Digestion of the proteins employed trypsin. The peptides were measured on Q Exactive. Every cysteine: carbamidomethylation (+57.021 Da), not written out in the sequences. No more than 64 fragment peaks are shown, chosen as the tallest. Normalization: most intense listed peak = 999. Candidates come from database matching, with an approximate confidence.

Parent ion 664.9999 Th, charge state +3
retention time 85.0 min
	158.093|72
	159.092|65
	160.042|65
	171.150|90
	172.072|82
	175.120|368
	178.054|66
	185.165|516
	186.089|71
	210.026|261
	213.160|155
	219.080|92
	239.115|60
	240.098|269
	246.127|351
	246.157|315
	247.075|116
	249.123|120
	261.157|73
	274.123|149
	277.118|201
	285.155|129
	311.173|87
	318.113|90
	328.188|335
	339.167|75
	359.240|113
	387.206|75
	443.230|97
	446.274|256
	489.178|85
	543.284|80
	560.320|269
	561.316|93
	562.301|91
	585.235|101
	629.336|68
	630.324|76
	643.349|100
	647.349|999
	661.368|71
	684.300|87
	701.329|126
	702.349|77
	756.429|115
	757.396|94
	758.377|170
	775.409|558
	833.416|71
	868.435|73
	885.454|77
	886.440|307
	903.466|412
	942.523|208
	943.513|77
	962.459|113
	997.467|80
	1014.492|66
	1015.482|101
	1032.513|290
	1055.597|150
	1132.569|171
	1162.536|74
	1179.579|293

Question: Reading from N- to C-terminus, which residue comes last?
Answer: Arginine, symbol R.

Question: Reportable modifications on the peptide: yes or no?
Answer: None to report.

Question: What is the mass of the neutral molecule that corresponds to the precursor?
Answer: Neutral mass = 3 × (m/z − 1.00728) = 1991.978 Da.

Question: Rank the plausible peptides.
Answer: {"VLDMANGLFEQQSNSLAR": 0.99}

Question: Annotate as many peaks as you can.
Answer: y6 647.349, y7 775.409, a2 185.165, y8 903.466, y1 175.120, b3 328.188, y2 246.157, y8-NH3 886.440, y10 1179.579, y9 1032.513, y5 560.320, y4 446.274, int(FE) 277.118, y7-NH3 758.377, b2 213.160, int(NGL) 285.155, b7 701.329, int(FE-CO) 249.123, int(DM) 247.075, y3 359.240, y9-NH3 1015.482, y8-H2O 2+ 443.230, y7-H2O 757.396, int(DM-CO) 219.080, int(DMA) 318.113, b7-NH3 684.300, int(NG) 172.072, y8-H2O 885.454, y6-NH3 630.324, y1-NH3 158.093, int(AN) 186.089, y6-H2O 629.336, y9-H2O 1014.492
Likely interfering peptide: CIIWLSNAVPR (2+, m/z 664.86): b2 274.123, b3 387.206, y6 643.349, y8 942.523, y9 1055.597